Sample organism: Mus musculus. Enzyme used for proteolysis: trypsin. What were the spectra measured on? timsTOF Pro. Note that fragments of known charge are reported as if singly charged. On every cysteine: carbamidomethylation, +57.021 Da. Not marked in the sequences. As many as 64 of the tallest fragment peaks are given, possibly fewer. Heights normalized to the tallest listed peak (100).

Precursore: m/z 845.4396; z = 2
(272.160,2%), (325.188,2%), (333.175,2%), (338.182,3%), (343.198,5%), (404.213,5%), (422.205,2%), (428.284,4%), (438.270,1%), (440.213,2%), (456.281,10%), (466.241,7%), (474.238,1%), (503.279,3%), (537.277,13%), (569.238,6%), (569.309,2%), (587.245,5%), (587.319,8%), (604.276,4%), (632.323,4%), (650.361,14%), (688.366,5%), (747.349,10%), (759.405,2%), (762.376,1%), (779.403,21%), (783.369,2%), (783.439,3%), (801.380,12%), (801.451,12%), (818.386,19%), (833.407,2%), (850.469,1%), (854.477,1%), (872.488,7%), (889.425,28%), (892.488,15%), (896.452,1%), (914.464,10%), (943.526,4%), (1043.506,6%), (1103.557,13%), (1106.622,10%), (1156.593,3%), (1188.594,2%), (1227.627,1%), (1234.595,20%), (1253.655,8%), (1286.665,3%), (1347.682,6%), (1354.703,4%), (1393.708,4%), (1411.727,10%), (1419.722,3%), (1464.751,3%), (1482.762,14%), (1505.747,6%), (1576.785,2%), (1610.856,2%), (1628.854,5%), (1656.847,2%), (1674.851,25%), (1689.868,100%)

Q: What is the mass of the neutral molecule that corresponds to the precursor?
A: Multiplying (m/z − 1.00728) by 2 gives a neutral mass of 1688.865 Da.

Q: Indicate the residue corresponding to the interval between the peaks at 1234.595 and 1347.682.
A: The two peaks differ by 113.087; this matches leucine or isoleucine (L/I), residue mass 113.084.

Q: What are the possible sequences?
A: IASAIMK[hydroxyisobutyryl]AADEVAEGK
Conf.: fairly high, 90%

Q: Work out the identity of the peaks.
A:
m/z 272.160: b3
m/z 325.188: b4-H2O
m/z 333.175: y3
m/z 343.198: b4
m/z 404.213: y4
m/z 428.284: a5
m/z 438.270: b5-H2O
m/z 456.281: b5
m/z 503.279: y5
m/z 569.309: b6-H2O
m/z 587.319: b6
m/z 632.323: y6
m/z 747.349: y7
m/z 783.439: b7-H2O
m/z 801.451: b7
m/z 818.386: y8
m/z 854.477: b8-H2O
m/z 872.488: b8
m/z 889.425: y9
m/z 943.526: b9
m/z 1103.557: y10
m/z 1234.595: y11
m/z 1286.665: b12
m/z 1347.682: y12
m/z 1505.747: y14
m/z 1576.785: y15
m/z 1689.868: parent